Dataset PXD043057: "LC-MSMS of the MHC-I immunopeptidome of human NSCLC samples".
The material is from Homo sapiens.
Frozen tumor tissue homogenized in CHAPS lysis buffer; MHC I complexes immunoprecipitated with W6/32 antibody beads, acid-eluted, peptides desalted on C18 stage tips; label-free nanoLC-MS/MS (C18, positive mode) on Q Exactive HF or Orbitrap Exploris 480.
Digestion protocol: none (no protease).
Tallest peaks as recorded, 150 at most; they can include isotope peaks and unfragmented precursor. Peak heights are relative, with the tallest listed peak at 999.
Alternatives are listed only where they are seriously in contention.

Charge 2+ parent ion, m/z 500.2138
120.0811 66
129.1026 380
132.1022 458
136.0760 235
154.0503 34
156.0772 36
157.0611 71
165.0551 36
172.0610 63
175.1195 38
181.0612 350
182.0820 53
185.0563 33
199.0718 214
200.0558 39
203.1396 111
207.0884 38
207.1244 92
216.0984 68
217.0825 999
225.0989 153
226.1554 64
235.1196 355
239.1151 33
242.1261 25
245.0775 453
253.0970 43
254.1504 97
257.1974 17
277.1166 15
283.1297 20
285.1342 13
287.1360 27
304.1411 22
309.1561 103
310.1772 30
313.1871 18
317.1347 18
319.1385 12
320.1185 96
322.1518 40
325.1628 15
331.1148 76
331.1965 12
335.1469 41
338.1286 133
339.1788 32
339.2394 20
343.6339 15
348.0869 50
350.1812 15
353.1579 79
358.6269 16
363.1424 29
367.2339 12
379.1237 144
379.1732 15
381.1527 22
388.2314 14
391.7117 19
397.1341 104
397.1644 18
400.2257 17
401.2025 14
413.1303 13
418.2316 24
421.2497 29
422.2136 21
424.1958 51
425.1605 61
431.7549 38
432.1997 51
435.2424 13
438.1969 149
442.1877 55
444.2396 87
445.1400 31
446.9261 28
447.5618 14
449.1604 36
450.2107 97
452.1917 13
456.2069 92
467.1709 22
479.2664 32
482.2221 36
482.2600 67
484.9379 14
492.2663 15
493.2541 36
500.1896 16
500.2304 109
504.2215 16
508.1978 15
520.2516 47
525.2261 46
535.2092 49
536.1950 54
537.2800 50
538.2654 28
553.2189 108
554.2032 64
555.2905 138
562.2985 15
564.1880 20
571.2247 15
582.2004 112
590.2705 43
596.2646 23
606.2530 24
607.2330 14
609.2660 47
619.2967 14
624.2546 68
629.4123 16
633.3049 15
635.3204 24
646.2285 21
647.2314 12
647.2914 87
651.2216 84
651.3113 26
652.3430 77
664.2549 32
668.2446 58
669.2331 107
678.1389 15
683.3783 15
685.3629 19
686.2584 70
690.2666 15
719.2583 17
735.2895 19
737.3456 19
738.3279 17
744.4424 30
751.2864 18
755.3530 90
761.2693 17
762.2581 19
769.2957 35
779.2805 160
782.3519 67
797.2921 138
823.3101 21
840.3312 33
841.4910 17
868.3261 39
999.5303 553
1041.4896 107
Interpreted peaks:
  132.1022 y1 +L
  203.1396 y2 +A
  331.1965 y3 +Q
  418.2316 y4 +S
  555.2905 y5 +H
  652.3430 y6 +P
  755.3530 y7 +C
  245.0775 b2 +DE
  348.0869 b3 +C
  445.1400 b4 +P
  582.2004 b5 +H
  669.2331 b6 +S
  797.2921 b7 +Q
  868.3261 b8 +A
  313.1871 y3-H2O
  401.2025 y4-NH3
  537.2800 y5-H2O
  538.2654 y5-NH3
  635.3204 y6-NH3
  737.3456 y7-H2O
  738.3279 y7-NH3
  564.1880 b5-H2O
  651.2216 b6-H2O
  779.2805 b7-H2O
  217.0825 a2
  554.2032 a5
  769.2957 a7
  840.3312 a8
  287.1360 int SQA
  304.1411 int PHS-H2O
  322.1518 int PHS
  335.1469 int HSQ-H2O
  338.1286 int CPH
  353.1579 int HSQ
  424.1958 int HSQA
  425.1605 int CPHS
  450.2107 int PHSQ
  467.1709 int ECPH
Likeliest peptide: DECPHSQAL
ID confidence: almost certain, 99%
Not ruled out: nothing close
Precursor mass error: +0.3 ppm
Intensity explained: 38%
Bonds covered: 7 of 8
From protein: Anterior gradient protein 2 homolog (AGR2, O95994)